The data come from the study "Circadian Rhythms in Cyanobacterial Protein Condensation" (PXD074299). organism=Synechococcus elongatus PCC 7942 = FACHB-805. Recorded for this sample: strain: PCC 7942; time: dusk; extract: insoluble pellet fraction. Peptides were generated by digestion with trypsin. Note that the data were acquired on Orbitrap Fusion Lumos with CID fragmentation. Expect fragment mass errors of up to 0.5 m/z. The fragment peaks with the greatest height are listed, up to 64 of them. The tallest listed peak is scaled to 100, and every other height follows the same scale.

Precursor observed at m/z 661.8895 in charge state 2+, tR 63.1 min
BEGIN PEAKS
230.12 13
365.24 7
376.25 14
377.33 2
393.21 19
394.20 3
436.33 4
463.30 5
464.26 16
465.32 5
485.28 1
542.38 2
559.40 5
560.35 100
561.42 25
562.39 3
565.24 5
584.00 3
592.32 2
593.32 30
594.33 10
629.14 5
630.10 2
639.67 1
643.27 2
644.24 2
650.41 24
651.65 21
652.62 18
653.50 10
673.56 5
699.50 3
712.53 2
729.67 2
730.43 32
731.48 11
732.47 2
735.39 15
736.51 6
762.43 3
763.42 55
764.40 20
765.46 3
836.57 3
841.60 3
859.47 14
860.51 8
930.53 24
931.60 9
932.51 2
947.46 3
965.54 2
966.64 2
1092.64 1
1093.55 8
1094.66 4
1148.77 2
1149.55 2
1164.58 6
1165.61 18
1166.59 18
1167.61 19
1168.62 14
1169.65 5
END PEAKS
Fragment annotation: 376.25: y(1)+ +K[TMT6plex] | 463.30: y(2)+ +S | 560.35: y(3)+ +P | 673.56: y(4)+ +L | 730.43: y(5)+ +G | 859.47: y(6)+ +E | 930.53: y(7)+ +A | 393.21: b(1)+ +[TMT6plex]-Y | 464.26: b(2)+ +A | 593.32: b(3)+ +E | 650.41: b(4)+ +G | 763.42: b(5)+ +L | 860.51: b(6)+ +P | 947.46: b(7)+ +S | 542.38: y(3)-H2O+ | 841.60: y(6)-H2O+ | 365.24: a(1)+ | 436.33: a(2)+ | 565.24: a(3)+ | 735.39: a(5)+ | 377.33: y(1)+ isotope | 394.20: b(1)+ isotope | 465.32: b(2)+ isotope | 561.42: y(3)+ isotope | 594.33: b(3)+ isotope | 731.48: y(5)+ isotope | 764.40: b(5)+ isotope | 931.60: y(7)+ isotope
Candidate: [TMT6plex]-YAEGLPSK[TMT6plex]
Probability: 99%
PTMs: a TMT 6/10/11-plex tag on the N-terminus and a TMT 6/10/11-plex tag on K8 | Precursor error: -0.2 ppm | Explained intensity: 69% | Bonds covered: 7 of 7 | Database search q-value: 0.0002 | Source protein: Serine hydroxymethyltransferase (glyA, Q31RK5) | Residues: 56-63 | Species: Synechococcus elongatus | Observed mass: 1321.764 Da